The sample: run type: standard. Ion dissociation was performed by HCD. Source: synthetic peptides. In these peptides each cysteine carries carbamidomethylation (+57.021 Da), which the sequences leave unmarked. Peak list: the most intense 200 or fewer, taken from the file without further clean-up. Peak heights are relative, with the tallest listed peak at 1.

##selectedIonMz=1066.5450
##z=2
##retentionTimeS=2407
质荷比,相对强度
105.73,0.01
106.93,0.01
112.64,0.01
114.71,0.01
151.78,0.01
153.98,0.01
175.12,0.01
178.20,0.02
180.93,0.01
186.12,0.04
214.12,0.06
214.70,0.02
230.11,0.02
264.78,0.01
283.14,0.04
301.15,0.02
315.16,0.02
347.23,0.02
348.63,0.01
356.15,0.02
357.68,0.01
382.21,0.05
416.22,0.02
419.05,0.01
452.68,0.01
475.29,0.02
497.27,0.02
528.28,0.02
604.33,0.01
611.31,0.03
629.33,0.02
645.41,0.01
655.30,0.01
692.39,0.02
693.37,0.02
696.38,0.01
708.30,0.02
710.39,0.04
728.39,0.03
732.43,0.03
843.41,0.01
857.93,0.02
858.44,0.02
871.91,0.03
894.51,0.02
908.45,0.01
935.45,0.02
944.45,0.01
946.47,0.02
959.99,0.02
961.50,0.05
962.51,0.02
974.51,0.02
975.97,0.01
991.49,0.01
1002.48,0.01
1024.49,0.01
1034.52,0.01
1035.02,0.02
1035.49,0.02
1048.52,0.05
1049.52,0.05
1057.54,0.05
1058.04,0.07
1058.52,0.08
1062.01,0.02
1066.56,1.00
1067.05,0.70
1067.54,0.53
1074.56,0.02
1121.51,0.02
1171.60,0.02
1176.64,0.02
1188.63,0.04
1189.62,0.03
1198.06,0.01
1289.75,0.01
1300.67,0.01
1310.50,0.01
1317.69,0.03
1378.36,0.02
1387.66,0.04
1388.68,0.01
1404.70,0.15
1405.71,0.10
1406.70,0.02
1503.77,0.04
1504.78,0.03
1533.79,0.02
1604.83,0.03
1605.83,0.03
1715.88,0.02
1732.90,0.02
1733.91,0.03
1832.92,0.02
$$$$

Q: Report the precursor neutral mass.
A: M = (m/z − 1.00728) × 2 = 2131.075 Da.

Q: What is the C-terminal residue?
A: That is lysine (K).

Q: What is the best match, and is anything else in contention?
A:
- NVSVQTVSENLNDSGIQSLK, 99%

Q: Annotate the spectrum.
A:
1404.70,y13
1405.71,y13 13C
1058.52,b10
1058.04,p-NH3(2+)
214.12,b2
961.50,y9
382.21,b4-H2O
1057.54,p-H2O(2+)
186.12,a2
283.14,b3-H2O
710.39,b7-H2O
1503.77,y14
1188.63,y11
1387.66,y13-NH3
611.31,b6-H2O
1604.83,y15
1504.78,y14 13C
1317.69,y12
1605.83,y15 13C
732.43,y7
1733.91,y16 13C
728.39,b7
1171.60,b11
629.33,b6
475.29,y4
416.22,internal-SVQT
1715.88,y16-NH3
1732.90,y16
528.28,b5
959.99,y18(2+)
301.15,b3
315.16,internal-SVQ
857.93,y16-H2O(2+)
230.11,internal-QT
347.23,y3
858.44,y16-H2O(2+) 13C
1300.67,y12-NH3

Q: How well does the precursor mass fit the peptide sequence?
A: The theoretical m/z is 1066.5451, which gives an error of -0.1 ppm.

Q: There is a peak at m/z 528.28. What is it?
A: It is b5 at m/z 528.28: the first 5 residues (NVSVQ), charge 1+.

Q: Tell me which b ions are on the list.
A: b2, b3, b5, b6, b7, b10 and b11.